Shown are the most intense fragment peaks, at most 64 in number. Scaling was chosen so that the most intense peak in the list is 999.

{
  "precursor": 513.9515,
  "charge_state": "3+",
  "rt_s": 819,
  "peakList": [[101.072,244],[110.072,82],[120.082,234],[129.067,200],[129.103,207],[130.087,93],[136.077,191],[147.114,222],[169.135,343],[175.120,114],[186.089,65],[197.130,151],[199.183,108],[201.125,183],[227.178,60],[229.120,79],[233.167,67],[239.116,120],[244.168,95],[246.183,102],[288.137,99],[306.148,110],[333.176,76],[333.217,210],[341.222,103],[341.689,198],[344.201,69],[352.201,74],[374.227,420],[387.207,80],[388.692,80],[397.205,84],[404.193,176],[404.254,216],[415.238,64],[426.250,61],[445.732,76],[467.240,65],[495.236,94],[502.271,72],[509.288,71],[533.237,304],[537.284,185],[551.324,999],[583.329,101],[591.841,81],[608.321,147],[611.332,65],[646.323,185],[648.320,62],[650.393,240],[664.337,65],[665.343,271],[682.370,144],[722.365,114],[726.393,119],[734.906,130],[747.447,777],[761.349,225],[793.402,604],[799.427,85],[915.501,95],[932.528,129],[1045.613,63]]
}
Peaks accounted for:
m/z 147.11: y1+
m/z 246.18: y2+
m/z 333.22: y3+
m/z 404.25: y4+
m/z 551.32: y5+
m/z 650.39: y6+
m/z 747.45: y7+
m/z 374.23: y7++
m/z 932.53: y9+
m/z 1045.61: y10+
m/z 591.84: y11++
m/z 734.91: y14++
m/z 129.07: b2+
m/z 495.24: b5+
m/z 608.32: b6+
m/z 665.34: b7+
m/z 333.18: b7++
m/z 793.40: b8+
m/z 397.21: b8++
m/z 445.73: b9++
m/z 129.10: y1-H2O+
m/z 130.09: y1-NH3+
m/z 915.50: y9-NH3+
m/z 583.33: y11-NH3++
m/z 726.39: y14-NH3++
m/z 239.12: b3-H2O+
m/z 648.32: b7-NH3+
m/z 388.69: b8-NH3++
m/z 101.07: a2+
m/z 467.24: a5+
m/z 169.14: internal PV-CO
m/z 186.09: internal GQ
m/z 197.13: internal PV
m/z 288.14: internal FAS-H2O
m/z 306.15: internal FAS
m/z 344.20: internal PVF
m/z 352.20: internal THL
m/z 415.24: internal PVFA
m/z 502.27: internal PVFAS
m/z 110.07: imm. H
m/z 120.08: imm. F
What it could be:
1. AGQTHLGQPVFASVK (confidence 99%)
Mods: none; Molecular formula: C69H110N20O20; Cleavages seen: 13 of 14; Protein's organism: Saccharomyces cerevisiae; Order not shown by the fragments: Q3-T4

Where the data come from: Taxonomy: Saccharomyces cerevisiae. Recorded for this sample: method: nano C18 LC, Orbitrap Fusion DDA, label-free. Peptides were generated by digestion with trypsin. Fragmentation by HCD.